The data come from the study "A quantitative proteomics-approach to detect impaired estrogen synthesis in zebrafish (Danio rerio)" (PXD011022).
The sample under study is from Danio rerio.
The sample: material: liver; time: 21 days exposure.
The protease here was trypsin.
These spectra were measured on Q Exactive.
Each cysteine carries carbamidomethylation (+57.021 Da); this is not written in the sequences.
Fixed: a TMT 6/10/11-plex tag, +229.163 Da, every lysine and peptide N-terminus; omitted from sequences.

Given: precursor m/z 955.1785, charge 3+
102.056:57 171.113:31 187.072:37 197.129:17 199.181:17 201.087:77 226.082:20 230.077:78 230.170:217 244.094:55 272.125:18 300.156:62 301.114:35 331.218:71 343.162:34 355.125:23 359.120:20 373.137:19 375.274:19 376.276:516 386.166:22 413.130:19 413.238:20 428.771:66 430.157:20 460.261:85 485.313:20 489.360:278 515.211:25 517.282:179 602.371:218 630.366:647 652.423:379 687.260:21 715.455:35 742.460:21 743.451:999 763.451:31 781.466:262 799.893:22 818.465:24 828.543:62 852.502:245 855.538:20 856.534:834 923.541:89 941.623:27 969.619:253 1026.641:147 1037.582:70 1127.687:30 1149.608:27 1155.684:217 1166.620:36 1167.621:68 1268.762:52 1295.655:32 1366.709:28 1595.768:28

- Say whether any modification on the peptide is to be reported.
  No, there is none to report.

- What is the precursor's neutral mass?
  Neutral mass = 3 × (m/z − 1.00728) = 2862.514 Da.

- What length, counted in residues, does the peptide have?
  The peptide has 23 residues.

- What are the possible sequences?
  TEGIILIGEIGGDAEENAAEYLK
Certainty: 0.99
Other possibilities: n/a

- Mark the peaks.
  imm. E 102.056; int. GI 171.113; int. EG 187.072; int. AE 201.087; int. EN-H2O 226.082; int. GGD 230.077; intact tag 230.170; int. EN 244.094; int. AAE 272.125; int. EGI 300.156; int. GGDA 301.114; b1 331.218; int. IGGD 343.162; int. EEN-H2O 355.125; int. EEN 373.137; y1 376.276; int. ENAA 386.166; int. EGII 413.238; b2 460.261; y2 489.360; b3 517.282; a4 602.371; b4 630.366; y3 652.423; a5 715.455; b5 743.451; y4-H2O 763.451; y4 781.466; a6 828.543; y5 852.502; b6 856.534; y6 923.541; a7 941.623; b7 969.619; b8 1026.641; y7 1037.582; a9 1127.687; y8-NH3 1149.608; b9 1155.684; y8 1166.620; b10 1268.762; y10 1366.709; y13 1595.768

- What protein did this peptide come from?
  Succinate--CoA ligase [ADP/GDP-forming] subunit alpha, mitochondrial (suclg1, Q66I58), residues 227 to 249.

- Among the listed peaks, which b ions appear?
  b1, b2, b3, b4, b5, b6, b7, b8, b9 and b10.

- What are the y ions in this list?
  y1, y2, y3, y4, y5, y6, y7, y8, y10 and y13.

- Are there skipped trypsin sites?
  Missed cleavages: none.